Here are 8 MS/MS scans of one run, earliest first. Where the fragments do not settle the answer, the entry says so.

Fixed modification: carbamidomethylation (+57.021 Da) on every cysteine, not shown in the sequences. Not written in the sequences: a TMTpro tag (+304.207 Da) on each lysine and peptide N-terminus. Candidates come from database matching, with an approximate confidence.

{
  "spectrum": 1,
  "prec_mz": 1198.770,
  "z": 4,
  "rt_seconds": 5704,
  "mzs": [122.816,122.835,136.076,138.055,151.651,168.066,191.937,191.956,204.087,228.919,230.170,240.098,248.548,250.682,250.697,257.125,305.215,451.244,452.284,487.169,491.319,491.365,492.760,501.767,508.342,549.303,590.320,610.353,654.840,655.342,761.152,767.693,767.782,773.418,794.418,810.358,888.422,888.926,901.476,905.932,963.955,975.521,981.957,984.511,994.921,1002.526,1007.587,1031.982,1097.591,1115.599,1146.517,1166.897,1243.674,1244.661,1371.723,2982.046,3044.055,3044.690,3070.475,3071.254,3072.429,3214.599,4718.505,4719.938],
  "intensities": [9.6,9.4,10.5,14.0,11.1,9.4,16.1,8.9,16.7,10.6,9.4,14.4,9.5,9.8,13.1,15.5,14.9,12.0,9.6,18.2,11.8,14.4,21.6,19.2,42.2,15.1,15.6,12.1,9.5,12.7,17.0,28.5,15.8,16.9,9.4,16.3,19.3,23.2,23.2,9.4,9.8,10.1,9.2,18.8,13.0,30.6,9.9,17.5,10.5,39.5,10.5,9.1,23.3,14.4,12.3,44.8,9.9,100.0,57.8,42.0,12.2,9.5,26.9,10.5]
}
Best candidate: FTGYQTIQQQS(ph)S(ph)SETEGEGGNTADASSEEEGDRVEDGK, doubtful, 10%; or FTGYQTIQQQS(ph)SS(ph)ETEGEGGNTADASSEEEGDRVEDGK, doubtful, 10%; or FTGYQTIQQQSS(ph)S(ph)ETEGEGGNTADASSEEEGDRVEDGK, doubtful, 10%; or FTGYQTIQQQSSSETEGEGGNTADAS(ph)S(ph)EEEGDRVEDGK, doubtful, 10%
Peaks accounted for, assuming the first: 508.342 (y2 +GK) | 1007.587 (y6) | 590.320 (y8(2+) +GD) | 654.840 (y9(2+) +E) | 963.955 (y15(2+)) | 452.284 (b1 +F) | 610.353 (b3 +TG) | 773.418 (b4 +Y) | 901.476 (b5 +Q) | 1002.526 (b6 +T) | 1115.599 (b7 +I) | 1243.674 (b8 +Q) | 1371.723 (b9 +Q) | 491.319 (y2-17) | 984.511 (b6-18) | 1097.591 (b7-18) | 136.076 (Imm-Y) | 305.215 (tag ion) | 655.342 (y9(2+) 13C)

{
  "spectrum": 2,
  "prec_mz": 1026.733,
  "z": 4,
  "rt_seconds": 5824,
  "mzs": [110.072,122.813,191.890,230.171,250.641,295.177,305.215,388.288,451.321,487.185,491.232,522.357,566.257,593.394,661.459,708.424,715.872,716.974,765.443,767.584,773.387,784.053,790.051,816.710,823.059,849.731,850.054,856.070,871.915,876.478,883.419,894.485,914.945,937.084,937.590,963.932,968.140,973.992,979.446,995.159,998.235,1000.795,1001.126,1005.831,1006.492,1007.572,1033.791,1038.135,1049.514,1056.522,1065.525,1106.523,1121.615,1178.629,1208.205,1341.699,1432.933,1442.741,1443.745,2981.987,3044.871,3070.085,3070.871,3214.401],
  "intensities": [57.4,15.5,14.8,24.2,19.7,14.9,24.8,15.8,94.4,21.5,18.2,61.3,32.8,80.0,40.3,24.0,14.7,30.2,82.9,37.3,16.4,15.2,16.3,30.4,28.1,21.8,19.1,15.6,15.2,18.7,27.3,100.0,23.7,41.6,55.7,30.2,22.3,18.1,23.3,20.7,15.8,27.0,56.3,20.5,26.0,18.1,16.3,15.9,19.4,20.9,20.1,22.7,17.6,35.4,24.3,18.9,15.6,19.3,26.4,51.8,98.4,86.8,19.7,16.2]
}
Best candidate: YSGHDDLIRS(ph)DVS(ph)DISTHTVTYGNIEGNAAK, leaning, 80%
Peaks accounted for: 451.321 (y1 +K) | 522.357 (y2 +A) | 593.394 (y3 +A) | 979.446 (b6) | 871.915 (b12(2+)) | 876.478 (y6-17) | 715.872 (b10-98(2+)) | 773.387 (b11-98(2+)) | 963.932 (b14-98(2+)) | 110.072 (Imm-H) | 305.215 (tag ion)

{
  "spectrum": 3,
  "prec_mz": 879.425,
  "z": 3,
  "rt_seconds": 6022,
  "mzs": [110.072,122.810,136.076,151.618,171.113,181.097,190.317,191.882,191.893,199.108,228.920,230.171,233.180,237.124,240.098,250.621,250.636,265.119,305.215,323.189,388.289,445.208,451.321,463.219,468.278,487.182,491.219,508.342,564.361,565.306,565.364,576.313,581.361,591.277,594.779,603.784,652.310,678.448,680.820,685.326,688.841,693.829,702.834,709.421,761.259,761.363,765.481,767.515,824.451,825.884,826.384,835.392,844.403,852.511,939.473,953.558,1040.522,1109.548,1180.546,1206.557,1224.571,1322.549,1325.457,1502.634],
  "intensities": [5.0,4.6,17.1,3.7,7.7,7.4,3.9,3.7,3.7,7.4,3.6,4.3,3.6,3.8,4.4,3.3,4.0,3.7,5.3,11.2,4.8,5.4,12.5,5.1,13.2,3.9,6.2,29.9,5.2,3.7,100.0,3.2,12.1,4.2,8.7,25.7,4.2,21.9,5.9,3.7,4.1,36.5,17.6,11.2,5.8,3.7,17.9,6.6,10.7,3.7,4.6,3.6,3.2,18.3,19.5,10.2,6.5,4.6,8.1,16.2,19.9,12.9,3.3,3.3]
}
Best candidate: YLQDDTS(ph)DPTYTSSLGGK, fairly confident, 95%
Cleavages seen: 14 of 17
Peaks accounted for: 451.321 (y1 +K) | 508.342 (y2 +G) | 565.364 (y3 +G) | 678.448 (y4 +L) | 765.481 (y5 +S) | 852.511 (y6 +S) | 953.558 (y7 +T) | 468.278 (b1 +Y) | 581.361 (b2 +L) | 709.421 (b3 +Q) | 824.451 (b4 +D) | 939.473 (b5 +D) | 1040.522 (b6 +T) | 1322.549 (b8 +S(ph)D) | 1109.548 (b7-98) | 1224.571 (b8-98) | 1502.634 (b10-18) | 171.113 (LG internal) | 181.097 (PT-18 internal) | 199.108 (PT internal) | 237.124 (TY-28 internal) | 265.119 (TY internal) | 463.219 (PTYT internal) | 136.076 (Imm-Y) | 305.215 (tag ion)

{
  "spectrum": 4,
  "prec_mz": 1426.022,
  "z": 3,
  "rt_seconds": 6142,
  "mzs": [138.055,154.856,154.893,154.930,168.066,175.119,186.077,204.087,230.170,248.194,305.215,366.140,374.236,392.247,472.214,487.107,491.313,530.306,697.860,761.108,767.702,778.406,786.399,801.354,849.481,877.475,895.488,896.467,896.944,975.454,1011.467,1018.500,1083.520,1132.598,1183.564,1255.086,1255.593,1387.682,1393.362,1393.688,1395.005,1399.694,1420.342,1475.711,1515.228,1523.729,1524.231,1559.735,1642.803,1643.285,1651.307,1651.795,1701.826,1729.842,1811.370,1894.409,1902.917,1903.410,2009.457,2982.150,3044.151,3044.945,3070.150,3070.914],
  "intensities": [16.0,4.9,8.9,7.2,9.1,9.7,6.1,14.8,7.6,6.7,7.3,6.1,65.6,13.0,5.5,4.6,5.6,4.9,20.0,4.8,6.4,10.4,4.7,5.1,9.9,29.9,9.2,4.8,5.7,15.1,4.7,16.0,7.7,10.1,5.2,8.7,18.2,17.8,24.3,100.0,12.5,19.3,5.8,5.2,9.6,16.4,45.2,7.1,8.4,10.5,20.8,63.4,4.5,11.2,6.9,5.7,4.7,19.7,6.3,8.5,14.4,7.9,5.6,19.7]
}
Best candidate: S(ph)PSYGVPSAPPTLEGSAEEPFPGGGEGPRPGPSSEQLNR, fairly confident, 90%
Cleavages seen: 7 of 38
Peaks accounted for: 175.119 (y1 +R) | 530.306 (y4 +QLN) | 697.860 (y13(2+)) | 1018.500 (y20(2+)) | 1255.086 (y25(2+)) | 1651.307 (y33(2+)) | 1902.917 (y38(2+)) | 472.214 (b1 +S(ph)) | 975.454 (b6) | 1515.228 (y30-17(2+)) | 1642.803 (y33-17(2+)) | 1894.409 (y38-17(2+)) | 801.354 (b4-18) | 778.406 (b5-98) | 877.475 (b6-98) | 1132.598 (b9-98) | 1393.362 (precursor-98(3+)) | 1420.342 (precursor-17(3+)) | 305.215 (tag ion) | 1255.593 (y25(2+) 13C) | 1393.688 (precursor-98(3+) 13C) | 1651.795 (y33(2+) 13C) | 1903.410 (y38(2+) 13C)

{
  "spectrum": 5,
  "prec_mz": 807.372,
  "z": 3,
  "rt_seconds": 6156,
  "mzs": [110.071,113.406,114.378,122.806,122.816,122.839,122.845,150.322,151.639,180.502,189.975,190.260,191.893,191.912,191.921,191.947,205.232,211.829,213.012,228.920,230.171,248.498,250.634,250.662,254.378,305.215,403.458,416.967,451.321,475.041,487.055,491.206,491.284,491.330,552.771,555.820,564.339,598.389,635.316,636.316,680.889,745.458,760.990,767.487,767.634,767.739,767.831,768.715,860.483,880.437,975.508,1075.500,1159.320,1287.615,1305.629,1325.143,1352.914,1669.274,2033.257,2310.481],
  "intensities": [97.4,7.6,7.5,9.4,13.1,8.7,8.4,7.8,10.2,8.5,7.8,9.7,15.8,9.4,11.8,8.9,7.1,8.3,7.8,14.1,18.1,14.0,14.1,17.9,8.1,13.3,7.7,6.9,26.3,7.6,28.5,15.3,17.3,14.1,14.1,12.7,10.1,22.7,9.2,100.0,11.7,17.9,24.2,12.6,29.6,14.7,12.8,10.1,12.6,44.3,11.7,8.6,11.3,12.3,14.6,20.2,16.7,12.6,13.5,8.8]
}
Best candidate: ESDPFHSSSS(ph)DDFFK, doubtful, 35%; or ESDPFHSS(ph)SSDDFFK, doubtful, 30%; or ESDPFHSSS(ph)SDDFFK, doubtful, 25%; or ESDPFHS(ph)SSSDDFFK, doubtful, 5%
Peaks accounted for, assuming the first: 451.321 (y1 +K) | 598.389 (y2 +F) | 745.458 (y3 +F) | 860.483 (y4 +D) | 975.508 (y5 +D) | 636.316 (b3 +ESD) | 880.437 (b5 +PF) | 552.771 (b7(2+) +HS) | 1305.629 (y9-98) | 110.071 (Imm-H) | 305.215 (tag ion)

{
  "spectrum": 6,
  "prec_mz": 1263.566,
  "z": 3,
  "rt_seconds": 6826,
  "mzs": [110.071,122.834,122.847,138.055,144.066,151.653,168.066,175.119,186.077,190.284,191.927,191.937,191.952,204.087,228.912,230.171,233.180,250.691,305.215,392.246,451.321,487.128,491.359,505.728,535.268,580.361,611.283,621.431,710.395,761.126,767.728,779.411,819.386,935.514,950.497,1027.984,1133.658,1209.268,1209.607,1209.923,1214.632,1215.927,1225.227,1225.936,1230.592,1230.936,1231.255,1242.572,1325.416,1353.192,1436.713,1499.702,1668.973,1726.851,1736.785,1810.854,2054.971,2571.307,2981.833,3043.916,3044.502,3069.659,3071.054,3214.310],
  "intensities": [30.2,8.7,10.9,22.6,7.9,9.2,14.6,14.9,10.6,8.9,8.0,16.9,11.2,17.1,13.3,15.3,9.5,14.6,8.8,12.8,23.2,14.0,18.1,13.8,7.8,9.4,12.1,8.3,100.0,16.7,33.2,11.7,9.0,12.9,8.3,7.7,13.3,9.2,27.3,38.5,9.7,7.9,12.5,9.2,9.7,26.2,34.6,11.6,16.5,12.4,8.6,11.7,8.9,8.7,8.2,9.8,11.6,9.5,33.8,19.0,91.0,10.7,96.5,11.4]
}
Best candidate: DDGEM(ox)AAAGTFLHPFPSESVSACVDS(ph)PPAAAAGR, tentative, 50%
Peaks accounted for: 175.119 (y1 +R) | 710.395 (y8) | 535.268 (b2 +DD) | 1499.702 (b12) | 779.411 (y9-98) | 1810.854 (y19-98) | 2054.971 (y21-98) | 1027.984 (y21-98(2+)) | 392.246 (a1) | 110.071 (Imm-H) | 305.215 (tag ion)

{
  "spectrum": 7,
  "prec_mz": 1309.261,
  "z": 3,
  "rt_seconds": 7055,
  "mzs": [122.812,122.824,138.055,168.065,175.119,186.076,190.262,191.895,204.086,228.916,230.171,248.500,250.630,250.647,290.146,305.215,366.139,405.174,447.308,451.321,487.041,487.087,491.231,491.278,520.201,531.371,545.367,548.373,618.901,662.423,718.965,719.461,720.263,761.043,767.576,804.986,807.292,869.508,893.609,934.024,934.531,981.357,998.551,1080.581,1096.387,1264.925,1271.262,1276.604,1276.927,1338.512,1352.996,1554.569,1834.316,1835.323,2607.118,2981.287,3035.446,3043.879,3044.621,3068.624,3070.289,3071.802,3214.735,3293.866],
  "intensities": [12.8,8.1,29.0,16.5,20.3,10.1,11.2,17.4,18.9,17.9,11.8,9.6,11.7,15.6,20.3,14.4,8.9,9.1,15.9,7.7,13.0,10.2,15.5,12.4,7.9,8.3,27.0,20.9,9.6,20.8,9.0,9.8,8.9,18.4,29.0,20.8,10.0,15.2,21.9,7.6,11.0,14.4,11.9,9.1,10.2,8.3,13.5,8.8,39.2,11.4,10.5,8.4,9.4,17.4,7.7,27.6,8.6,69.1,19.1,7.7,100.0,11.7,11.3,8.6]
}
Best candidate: GVKPVFSIGDEEEYDTDEIDSSSMS(ph)DDDR, fairly confident, 90%; or GVKPVFSIGDEEEYDTDEIDSSS(ph)MSDDDR, doubtful, 10%
Cleavages seen: 13 of 28
Peaks accounted for, assuming the first: 175.119 (y1 +R) | 290.146 (y2 +D) | 405.174 (y3 +D) | 520.201 (y4 +D) | 893.609 (b3 +GVK) | 447.308 (b3(2+)) | 545.367 (b5(2+) +PV) | 618.901 (b6(2+) +F) | 662.423 (b7(2+) +S) | 718.965 (b8(2+) +I) | 804.986 (b10(2+) +GD) | 869.508 (b11(2+) +E) | 934.024 (b12(2+) +E) | 998.551 (b13(2+) +E) | 720.263 (y6-98) | 807.292 (y7-98) | 981.357 (y9-98) | 1096.387 (y10-98) | 1338.512 (y12-98) | 1276.604 (precursor-98(3+)) | 305.215 (tag ion) | 719.461 (b8(2+) 13C) | 934.531 (b12(2+) 13C)

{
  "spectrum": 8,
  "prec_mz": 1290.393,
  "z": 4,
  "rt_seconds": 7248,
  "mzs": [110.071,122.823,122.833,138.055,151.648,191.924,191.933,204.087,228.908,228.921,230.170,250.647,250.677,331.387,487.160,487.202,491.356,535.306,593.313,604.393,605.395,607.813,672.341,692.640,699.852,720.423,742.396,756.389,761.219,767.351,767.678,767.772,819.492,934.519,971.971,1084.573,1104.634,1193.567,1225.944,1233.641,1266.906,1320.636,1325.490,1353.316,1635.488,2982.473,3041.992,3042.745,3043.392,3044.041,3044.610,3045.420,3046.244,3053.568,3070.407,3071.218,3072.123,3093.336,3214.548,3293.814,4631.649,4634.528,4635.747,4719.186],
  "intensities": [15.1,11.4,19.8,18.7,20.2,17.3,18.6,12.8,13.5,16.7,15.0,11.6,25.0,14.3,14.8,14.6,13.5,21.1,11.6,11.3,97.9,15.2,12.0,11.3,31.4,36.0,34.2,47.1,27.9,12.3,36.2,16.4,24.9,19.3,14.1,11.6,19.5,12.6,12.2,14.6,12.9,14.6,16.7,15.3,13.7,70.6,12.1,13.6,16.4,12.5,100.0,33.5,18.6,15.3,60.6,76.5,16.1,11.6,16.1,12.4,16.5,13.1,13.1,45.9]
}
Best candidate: TEPGTATNHQGLPSMDSEVLEMS(ph)PEKSDGIVEGIDVNGPK, doubtful, 30%; or TEPGTATNHQGLPSMDS(ph)EVLEMSPEKSDGIVEGIDVNGPK, doubtful, 15%; or TEPGTATNHQGLPS(ph)MDSEVLEMSPEKSDGIVEGIDVNGPK, doubtful, 10%; or TEPGTATNHQGLPSMDSEVLEMSPEKS(ph)DGIVEGIDVNGPK, doubtful, 5%
Peaks accounted for, assuming the first: 605.395 (y3 +GPK) | 535.306 (b2 +TE) | 699.852 (b11(2+)) | 756.389 (b12(2+) +L) | 110.071 (Imm-H)

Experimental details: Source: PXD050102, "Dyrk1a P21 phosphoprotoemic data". Material from Mus musculus was analysed. The protein sample was treated with trypsin for digestion. Instrument: Orbitrap Fusion; fragmentation: HCD.